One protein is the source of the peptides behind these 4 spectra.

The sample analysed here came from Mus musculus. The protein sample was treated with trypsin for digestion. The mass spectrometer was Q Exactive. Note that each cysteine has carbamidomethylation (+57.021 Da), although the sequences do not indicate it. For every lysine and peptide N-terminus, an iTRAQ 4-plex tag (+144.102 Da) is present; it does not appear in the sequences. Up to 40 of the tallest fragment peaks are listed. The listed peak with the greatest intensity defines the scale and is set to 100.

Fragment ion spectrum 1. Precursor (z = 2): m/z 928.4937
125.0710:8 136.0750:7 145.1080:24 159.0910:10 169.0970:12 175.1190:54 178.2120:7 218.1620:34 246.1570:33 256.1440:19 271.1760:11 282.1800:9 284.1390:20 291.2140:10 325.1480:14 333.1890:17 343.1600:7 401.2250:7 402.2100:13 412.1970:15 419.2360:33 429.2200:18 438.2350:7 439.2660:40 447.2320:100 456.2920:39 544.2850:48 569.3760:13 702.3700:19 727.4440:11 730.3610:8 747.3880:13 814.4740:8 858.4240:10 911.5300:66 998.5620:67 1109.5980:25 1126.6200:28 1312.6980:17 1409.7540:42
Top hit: TSNPWQSPSGTLPALR
Assignment confidence: confident
Fragment matches: [(175.1190, "y1"), (456.2920, "y4"), (569.3760, "y5"), (727.4440, "y7"), (814.4740, "y8"), (911.5300, "y9"), (998.5620, "y10"), (1126.6200, "y11"), (1312.6980, "y12"), (1409.7540, "y13"), (246.1570, "b1"), (333.1890, "b2"), (447.2320, "b3"), (544.2850, "b4"), (730.3610, "b5"), (858.4240, "b6"), (271.1760, "y2-17"), (439.2660, "y4-17"), (1109.5980, "y11-17"), (429.2200, "b3-18"), (218.1620, "a1"), (419.2360, "a3"), (702.3700, "a5"), (169.0970, "internal PA"), (256.1440, "internal PW-28"), (282.1800, "internal LPA"), (284.1390, "internal PW"), (343.1600, "internal PSGT"), (412.1970, "internal PWQ"), (159.0910, "imm(W)"), (145.1080, "intact tag")]

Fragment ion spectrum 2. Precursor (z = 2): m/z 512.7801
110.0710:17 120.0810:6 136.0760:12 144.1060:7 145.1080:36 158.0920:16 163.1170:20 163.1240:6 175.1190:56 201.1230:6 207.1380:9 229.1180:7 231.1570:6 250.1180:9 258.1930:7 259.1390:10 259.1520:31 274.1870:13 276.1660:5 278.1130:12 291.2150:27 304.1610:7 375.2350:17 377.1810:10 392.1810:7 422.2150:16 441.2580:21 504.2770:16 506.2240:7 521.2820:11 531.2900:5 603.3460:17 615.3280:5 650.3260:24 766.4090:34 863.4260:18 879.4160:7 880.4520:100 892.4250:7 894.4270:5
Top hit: NYVEVTR
Assignment confidence: confident
Fragment matches: [(175.1190, "y1"), (276.1660, "y2"), (375.2350, "y3"), (504.2770, "y4"), (603.3460, "y5"), (766.4090, "y6"), (259.1520, "b1"), (422.2150, "b2"), (521.2820, "b3"), (650.3260, "b4"), (158.0920, "y1-17"), (259.1390, "y2-17"), (231.1570, "a1"), (201.1230, "internal VT"), (229.1180, "internal VE"), (392.1810, "internal YVE"), (136.0760, "imm(Y)"), (145.1080, "intact tag")]

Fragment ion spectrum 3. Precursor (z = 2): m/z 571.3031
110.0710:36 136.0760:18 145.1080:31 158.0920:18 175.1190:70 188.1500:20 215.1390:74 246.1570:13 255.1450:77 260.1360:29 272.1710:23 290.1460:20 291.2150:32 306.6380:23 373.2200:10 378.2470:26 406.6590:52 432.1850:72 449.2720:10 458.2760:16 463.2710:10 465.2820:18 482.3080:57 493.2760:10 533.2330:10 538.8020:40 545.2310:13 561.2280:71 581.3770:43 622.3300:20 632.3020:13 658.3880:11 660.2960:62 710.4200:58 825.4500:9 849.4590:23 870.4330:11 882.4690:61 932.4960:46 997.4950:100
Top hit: DGDEVPLPR
Assignment confidence: confident
Fragment matches: [(175.1190, "y1"), (272.1710, "y2"), (482.3080, "y4"), (581.3770, "y5"), (710.4200, "y6"), (825.4500, "y7"), (882.4690, "y8"), (260.1360, "b1"), (432.1850, "b3"), (561.2280, "b4"), (660.2960, "b5"), (870.4330, "b7"), (158.0920, "y1-17"), (255.1450, "y2-17"), (465.2820, "y4-17"), (533.2330, "a4"), (632.3020, "a5"), (145.1080, "intact tag")]

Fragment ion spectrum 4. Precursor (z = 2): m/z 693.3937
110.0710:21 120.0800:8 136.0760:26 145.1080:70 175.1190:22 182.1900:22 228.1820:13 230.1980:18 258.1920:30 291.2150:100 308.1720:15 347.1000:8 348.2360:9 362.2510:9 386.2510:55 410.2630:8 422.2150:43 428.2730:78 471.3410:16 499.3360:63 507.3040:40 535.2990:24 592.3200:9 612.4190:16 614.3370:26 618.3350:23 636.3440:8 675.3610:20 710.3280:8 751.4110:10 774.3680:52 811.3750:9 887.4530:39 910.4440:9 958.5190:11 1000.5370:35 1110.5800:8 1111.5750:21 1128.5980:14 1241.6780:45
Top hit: LQLLCGEHK
Assignment confidence: confident
Fragment matches: [(291.2150, "y1"), (428.2730, "y2"), (614.3370, "y4"), (774.3680, "y5"), (887.4530, "y6"), (1000.5370, "y7"), (1128.5980, "y8"), (258.1920, "b1"), (386.2510, "b2"), (499.3360, "b3"), (612.4190, "b4"), (958.5190, "b7"), (410.2630, "y2-18"), (1110.5800, "y8-18"), (1111.5750, "y8-17"), (230.1980, "a1"), (471.3410, "a3"), (347.1000, "internal CGE"), (110.0710, "imm(H)"), (145.1080, "intact tag")]

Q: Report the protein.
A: Metaxin-1 (Mtx1, P47802).

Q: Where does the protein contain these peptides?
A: TSNPWQSPSGTLPALR (42-57), NYVEVTR (118-124), LQLLCGEHK (151-159), DGDEVPLPR (245-253).

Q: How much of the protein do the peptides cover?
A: 41/317 residues (13%).